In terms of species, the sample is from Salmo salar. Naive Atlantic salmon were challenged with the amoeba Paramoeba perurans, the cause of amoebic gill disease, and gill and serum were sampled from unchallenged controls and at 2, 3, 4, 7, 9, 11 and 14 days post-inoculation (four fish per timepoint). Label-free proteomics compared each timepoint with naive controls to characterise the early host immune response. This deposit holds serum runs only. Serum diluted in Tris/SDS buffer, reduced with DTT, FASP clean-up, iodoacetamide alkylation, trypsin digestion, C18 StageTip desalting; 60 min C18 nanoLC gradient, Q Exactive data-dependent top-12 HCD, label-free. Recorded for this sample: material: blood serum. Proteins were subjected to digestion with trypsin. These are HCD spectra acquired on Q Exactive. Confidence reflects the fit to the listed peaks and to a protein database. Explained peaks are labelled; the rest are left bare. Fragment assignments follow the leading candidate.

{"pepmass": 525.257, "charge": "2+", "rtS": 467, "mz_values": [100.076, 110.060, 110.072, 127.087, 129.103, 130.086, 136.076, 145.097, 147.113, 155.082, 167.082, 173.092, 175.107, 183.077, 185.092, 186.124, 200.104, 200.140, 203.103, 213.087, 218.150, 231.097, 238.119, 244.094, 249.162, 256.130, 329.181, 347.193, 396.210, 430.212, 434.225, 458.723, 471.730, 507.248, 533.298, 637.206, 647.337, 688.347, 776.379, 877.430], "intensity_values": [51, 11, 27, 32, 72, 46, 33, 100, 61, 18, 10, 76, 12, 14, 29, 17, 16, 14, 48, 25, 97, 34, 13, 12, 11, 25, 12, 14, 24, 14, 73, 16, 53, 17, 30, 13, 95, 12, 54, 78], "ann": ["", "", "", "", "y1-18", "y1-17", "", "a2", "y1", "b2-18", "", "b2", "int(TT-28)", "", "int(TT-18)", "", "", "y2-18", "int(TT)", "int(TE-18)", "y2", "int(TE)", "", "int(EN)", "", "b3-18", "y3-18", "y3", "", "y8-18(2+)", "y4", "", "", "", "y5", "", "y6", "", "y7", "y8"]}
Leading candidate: ATTENVSEAK
Match probability: 99%
Competing matches: none close
Mods: none
Calculated mass: 1048.5037 Da
Matched intensity: 74%
Bonds covered: 8 of 9
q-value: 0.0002
Source protein: Inter-alpha-trypsin inhibitor heavy chain H3 (LOC106565822, A0A1S3LD30)
Position in protein: 349-358
Measured neutral mass: 1048.499 Da
Residues whose order the peaks leave open: A1-T2